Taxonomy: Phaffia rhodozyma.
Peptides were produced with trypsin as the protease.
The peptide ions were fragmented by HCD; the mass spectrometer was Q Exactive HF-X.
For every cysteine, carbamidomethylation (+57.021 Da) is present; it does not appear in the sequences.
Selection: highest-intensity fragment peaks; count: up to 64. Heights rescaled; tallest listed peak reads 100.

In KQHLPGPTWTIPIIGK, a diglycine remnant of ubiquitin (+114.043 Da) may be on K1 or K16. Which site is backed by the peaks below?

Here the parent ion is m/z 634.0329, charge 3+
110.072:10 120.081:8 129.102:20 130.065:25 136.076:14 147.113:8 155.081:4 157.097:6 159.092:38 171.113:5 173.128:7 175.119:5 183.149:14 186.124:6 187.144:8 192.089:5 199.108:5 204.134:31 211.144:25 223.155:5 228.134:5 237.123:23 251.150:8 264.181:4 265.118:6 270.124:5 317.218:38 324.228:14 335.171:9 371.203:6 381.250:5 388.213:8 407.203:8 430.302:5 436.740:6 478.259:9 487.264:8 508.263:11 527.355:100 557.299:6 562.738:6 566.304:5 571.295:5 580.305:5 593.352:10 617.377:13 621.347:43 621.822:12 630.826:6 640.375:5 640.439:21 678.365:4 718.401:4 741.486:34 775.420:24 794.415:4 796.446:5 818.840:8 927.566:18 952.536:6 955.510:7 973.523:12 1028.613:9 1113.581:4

y3+ at 317.218, y5+ at 527.355 and y7+ at 741.486: consistent with K1, not with K16. K1 is the site: K[GG]QHLPGPTWTIPIIGK.

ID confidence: very strong
Labelled peaks:
* 110.072 = imm H
* 129.102 = y1-H2O+
* 147.113 = y1+
* 155.081 = int. PG
* 159.092 = imm W
* 171.113 = int. IG
* 183.149 = int. LP-CO
* 186.124 = y2-H2O+
* 199.108 = int. PT
* 204.134 = y2+
* 211.144 = int. LP
* 223.155 = int. HL-CO
* 251.150 = int. HL
* 264.181 = y5++
* 317.218 = y3+
* 324.228 = int. IPI
* 371.203 = b2+
* 381.250 = int. PIIG
* 388.213 = b6++
* 430.302 = y4+
* 436.740 = b7++
* 478.259 = b8-H2O++
* 487.264 = b8++
* 508.263 = b3+
* 527.355 = y5+
* 571.295 = b9-H2O++
* 580.305 = b9++
* 593.352 = a4+
* 621.347 = b4+
* 621.822 = b10-H2O++
* 630.826 = b10++
* 640.375 = y12++
* 640.439 = y6+
* 678.365 = b11-H2O++
* 718.401 = b5+
* 741.486 = y7+
* 775.420 = b6+
* 927.566 = y8+
* 955.510 = b8-H2O+
* 973.523 = b8+
* 1028.613 = y9+